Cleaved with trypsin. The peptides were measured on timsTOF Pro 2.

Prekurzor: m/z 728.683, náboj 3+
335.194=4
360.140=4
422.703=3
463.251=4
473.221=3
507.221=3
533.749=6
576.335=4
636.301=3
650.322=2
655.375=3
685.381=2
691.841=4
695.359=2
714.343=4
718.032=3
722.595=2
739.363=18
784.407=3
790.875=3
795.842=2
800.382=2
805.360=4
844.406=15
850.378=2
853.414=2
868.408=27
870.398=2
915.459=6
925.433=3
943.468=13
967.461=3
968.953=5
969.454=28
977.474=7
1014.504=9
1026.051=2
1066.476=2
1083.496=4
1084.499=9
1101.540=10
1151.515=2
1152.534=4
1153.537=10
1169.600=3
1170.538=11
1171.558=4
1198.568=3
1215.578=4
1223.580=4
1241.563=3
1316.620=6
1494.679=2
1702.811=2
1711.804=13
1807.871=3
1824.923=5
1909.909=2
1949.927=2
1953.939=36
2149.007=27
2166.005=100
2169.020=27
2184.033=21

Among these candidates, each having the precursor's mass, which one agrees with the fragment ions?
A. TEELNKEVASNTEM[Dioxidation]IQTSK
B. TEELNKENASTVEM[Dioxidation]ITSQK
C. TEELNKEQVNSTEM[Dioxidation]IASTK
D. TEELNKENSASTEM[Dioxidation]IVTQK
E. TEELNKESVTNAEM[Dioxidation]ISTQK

Choice A (TEELNKEVASNTEM[Dioxidation]IQTSK). Matched b and y fragment ions: 23 for A, 14 for B, 11 for C, 8 for D and 13 for E.

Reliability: 90%
Annotation: 335.194 [y3], 360.140 [b3], 422.703 [b7^2+], 463.251 [y4], 473.221 [b4], 533.749 [y9-17^2+], 576.335 [y5], 714.343 [b13-18^2+], 739.363 [y6], 790.875 [y14-17^2+], 795.842 [b14-18^2+], 844.406 [b7], 868.408 [y7], 925.433 [b16^2+], 943.468 [b8], 968.953 [y17-17^2+], 969.454 [y8], 977.474 [y17^2+], 1014.504 [b9], 1066.476 [y9-17], 1083.496 [y9], 1084.499 [b10-17], 1101.540 [b10], 1152.534 [y10-18], 1170.538 [y10], 1198.568 [b11-17], 1215.578 [b11], 1223.580 [y11-18], 1241.563 [y11], 1316.620 [b12], 1711.804 [y15], 1807.871 [y16-17], 1824.923 [y16], 1953.939 [y17], 2184.033 [precursor]